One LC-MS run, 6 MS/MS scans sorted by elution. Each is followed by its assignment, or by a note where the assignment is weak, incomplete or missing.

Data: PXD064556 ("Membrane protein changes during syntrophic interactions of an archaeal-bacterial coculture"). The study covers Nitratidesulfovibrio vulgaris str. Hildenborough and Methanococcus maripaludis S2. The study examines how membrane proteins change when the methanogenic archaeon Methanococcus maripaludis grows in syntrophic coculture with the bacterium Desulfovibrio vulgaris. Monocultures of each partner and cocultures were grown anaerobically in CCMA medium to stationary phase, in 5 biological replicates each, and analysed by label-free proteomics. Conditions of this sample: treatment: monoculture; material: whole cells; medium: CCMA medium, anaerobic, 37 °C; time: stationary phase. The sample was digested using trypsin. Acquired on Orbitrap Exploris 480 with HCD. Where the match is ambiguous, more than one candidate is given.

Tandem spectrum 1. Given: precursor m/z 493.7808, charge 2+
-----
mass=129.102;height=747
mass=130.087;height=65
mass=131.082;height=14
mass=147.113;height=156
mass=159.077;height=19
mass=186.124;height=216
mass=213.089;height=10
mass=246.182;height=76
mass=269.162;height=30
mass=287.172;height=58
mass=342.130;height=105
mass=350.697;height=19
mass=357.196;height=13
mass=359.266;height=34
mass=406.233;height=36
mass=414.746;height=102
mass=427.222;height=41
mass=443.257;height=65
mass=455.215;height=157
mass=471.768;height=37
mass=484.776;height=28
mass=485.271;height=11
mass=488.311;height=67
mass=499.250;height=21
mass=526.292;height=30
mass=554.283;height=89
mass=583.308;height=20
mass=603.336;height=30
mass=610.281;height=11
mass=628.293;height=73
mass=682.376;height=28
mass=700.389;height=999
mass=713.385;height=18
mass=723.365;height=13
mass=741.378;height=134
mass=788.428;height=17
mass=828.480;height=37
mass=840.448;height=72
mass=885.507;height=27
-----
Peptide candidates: {"TGKPDEIVK": "99%"}
Intensity explained: 96%
Bond coverage: 8 of 8
Protein match: Methyl coenzyme M reductase, component A2 (atwA, Q6LZK7)
Neutral mass: 985.547 Da
What each peak is:
| m/z | ion |
|---|---|
| 129.102 | y(1)-H2O |
| 130.087 | y(1)-NH3 |
| 131.082 | a(2) |
| 147.113 | y(1) |
| 159.077 | b(2) |
| 186.124 | int. GK |
| 213.089 | int. PD |
| 246.182 | y(2) |
| 269.162 | b(3)-H2O |
| 287.172 | b(3) |
| 342.130 | int. PDE |
| 350.697 | y(6)++ |
| 359.266 | y(3) |
| 406.233 | y(7)-NH3++ |
| 414.746 | y(7)++ |
| 443.257 | y(8)++ |
| 455.215 | int. PDEI |
| 484.776 | parent-H2O++ |
| 485.271 | parent-NH3++ |
| 488.311 | y(4) |
| 499.250 | b(5) |
| 554.283 | int. PDEIV |
| 603.336 | y(5) |
| 610.281 | b(6)-H2O |
| 628.293 | b(6) |
| 682.376 | y(6)-H2O |
| 700.389 | y(6) |
| 713.385 | a(7) |
| 723.365 | b(7)-H2O |
| 741.378 | b(7) |
| 828.480 | y(7) |
| 840.448 | b(8) |
| 885.507 | y(8) |

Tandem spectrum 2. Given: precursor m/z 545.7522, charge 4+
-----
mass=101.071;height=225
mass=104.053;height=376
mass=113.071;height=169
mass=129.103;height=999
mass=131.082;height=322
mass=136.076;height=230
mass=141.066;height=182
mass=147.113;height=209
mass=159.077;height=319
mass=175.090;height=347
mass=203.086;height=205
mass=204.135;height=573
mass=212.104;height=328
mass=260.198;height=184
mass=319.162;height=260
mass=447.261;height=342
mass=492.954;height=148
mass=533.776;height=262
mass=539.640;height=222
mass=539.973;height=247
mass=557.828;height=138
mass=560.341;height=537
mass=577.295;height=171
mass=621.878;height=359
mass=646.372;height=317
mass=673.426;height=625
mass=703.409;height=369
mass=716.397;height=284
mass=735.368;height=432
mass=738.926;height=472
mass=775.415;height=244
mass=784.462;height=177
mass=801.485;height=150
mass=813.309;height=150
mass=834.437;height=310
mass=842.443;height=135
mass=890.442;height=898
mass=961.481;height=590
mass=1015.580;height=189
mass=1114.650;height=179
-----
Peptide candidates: {"NSHMDLDVDSPDTDSYKLK": "90%"}
Intensity explained: 19%
Bond coverage: 4 of 18
Protein match: ATP/GTP-binding site motif A (P-loop):Molybdopterin-guanine dinucleotide biosynthesis protein (mobB, Q6LXB1)
Neutral mass: 2178.980 Da
What each peak is:
| m/z | ion |
|---|---|
| 104.053 | imm. M |
| 129.103 | y(1)-H2O |
| 136.076 | imm. Y |
| 147.113 | y(1) |
| 260.198 | y(2) |
| 533.776 | y(9)++ |
| 577.295 | y(10)++ |

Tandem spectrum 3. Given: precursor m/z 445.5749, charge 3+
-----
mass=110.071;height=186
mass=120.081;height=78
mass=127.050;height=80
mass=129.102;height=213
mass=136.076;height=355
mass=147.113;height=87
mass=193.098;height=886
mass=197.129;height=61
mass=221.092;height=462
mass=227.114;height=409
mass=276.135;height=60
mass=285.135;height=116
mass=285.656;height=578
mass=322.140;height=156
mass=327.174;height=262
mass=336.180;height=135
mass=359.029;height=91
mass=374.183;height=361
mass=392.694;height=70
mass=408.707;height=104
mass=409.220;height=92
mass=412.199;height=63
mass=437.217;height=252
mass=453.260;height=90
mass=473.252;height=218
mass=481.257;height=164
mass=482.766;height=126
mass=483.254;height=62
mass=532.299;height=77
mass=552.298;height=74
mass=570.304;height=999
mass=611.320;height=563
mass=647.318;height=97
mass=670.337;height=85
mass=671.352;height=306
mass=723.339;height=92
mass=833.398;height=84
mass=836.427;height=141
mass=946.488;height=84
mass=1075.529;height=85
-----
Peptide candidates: {"GDVVKIENAFSR": "90%"}
Intensity explained: 7%
Bond coverage: 5 of 11
Protein match: Replication protein A (rpa, Q6LYF9)
Neutral mass: 1333.703 Da
What each peak is:
| m/z | ion |
|---|---|
| 120.081 | imm. F |
| 409.220 | y(3) |
| 482.766 | y(8)++ |
| 532.299 | y(9)++ |
| 723.339 | y(6) |
| 836.427 | y(7) |

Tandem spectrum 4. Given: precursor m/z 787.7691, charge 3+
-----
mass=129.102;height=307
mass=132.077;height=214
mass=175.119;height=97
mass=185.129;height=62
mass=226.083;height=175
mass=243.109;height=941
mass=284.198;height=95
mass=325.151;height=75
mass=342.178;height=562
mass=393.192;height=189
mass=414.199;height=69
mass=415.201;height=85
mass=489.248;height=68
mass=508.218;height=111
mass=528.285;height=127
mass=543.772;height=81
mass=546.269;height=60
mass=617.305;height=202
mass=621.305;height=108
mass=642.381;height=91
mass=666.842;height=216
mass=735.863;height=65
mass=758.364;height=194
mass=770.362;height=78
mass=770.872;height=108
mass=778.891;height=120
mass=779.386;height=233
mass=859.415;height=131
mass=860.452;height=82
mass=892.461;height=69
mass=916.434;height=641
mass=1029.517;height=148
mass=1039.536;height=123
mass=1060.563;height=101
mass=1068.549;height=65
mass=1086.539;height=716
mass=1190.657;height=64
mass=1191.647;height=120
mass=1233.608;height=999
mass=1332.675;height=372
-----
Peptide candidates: {"KLSAIEPVEKNIFAMSEAQKK": "60%", "none of these": "40%"}
Neutral mass: 2360.285 Da
What each peak is:
| m/z | ion |
|---|---|
| 129.102 | y(1)-H2O |
| 642.381 | b(6) |
| 860.452 | y(15)++ |
| 892.461 | y(8) |
| 1039.536 | y(9) |
| 1060.563 | y(19)++ |
Apparently also in the isolation window: NQVFGLGTHLDSMR/2 at m/z 787.89, with y(1) 175.119, b(2) 243.109, b(3) 342.178, y(3) 393.192, b(4) 489.248, y(4) 508.218, b(5) 546.269, y(5) 621.305, y(6) 758.364, y(7) 859.415, y(8) 916.434, y(9) 1029.517, y(10) 1086.539, y(11) 1233.608, y(12) 1332.675

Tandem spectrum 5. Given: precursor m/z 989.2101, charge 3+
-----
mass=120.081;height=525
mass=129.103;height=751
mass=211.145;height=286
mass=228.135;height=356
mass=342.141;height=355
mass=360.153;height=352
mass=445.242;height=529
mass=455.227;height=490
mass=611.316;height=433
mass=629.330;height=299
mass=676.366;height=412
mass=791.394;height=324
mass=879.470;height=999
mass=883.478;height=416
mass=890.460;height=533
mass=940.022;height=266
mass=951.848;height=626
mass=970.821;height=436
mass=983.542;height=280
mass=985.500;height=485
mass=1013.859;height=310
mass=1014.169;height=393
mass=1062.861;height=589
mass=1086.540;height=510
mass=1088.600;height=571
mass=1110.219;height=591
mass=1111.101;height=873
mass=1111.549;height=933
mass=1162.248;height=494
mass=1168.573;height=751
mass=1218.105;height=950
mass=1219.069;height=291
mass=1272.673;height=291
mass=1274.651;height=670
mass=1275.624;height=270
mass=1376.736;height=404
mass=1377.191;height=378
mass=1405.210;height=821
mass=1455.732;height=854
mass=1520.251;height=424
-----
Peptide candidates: {"IPLVDKVNIDEIKDGDIVVVDGNTGTVK": "60%", "none of these": "40%"}
Neutral mass: 2964.608 Da
What each peak is:
| m/z | ion |
|---|---|
| 129.103 | y(1)-H2O |
| 211.145 | b(2) |
| 676.366 | y(7) |
| 791.394 | y(8) |
| 890.460 | y(9) |
| 983.542 | parent-NH3+++ |
| 1088.600 | y(11) |

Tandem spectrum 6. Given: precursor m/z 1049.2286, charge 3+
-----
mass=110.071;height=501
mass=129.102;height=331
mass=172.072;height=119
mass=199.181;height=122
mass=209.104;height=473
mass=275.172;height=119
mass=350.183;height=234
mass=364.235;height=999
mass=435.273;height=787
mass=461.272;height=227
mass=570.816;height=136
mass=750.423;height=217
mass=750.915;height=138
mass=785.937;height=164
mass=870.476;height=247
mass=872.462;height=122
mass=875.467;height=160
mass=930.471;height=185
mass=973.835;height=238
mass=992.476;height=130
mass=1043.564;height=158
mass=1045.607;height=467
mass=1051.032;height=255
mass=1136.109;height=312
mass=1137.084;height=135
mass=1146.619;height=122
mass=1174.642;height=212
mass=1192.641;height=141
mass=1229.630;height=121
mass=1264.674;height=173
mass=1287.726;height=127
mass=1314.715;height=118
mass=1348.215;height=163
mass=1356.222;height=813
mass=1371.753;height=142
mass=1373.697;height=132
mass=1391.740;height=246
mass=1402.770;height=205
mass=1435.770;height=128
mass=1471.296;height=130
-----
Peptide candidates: {"IIHAPDDIPIGSYHTIDIEPFLQVSVQK": "90%"}
Intensity explained: 72%
Bond coverage: 12 of 27
Protein match: Protein pelota homolog (pelA, Q6M133)
Neutral mass: 3144.664 Da
What each peak is:
| m/z | ion |
|---|---|
| 110.071 | imm. H |
| 129.102 | y(1)-H2O |
| 199.181 | a(2) |
| 209.104 | int. HA |
| 275.172 | y(2) |
| 364.235 | b(3) |
| 435.273 | b(4) |
| 461.272 | y(4) |
| 872.462 | b(16)++ |
| 875.467 | b(8) |
| 973.835 | y(26)+++ |
| 1043.564 | parent-NH3+++ |
| 1045.607 | y(9) |
| 1051.032 | b(19)++ |
| 1136.109 | y(20)++ |
| 1174.642 | y(10) |
| 1192.641 | y(21)++ |
| 1229.630 | b(12) |
| 1287.726 | y(11) |
| 1356.222 | y(24)++ |
| 1391.740 | y(25)++ |
| 1402.770 | y(12) |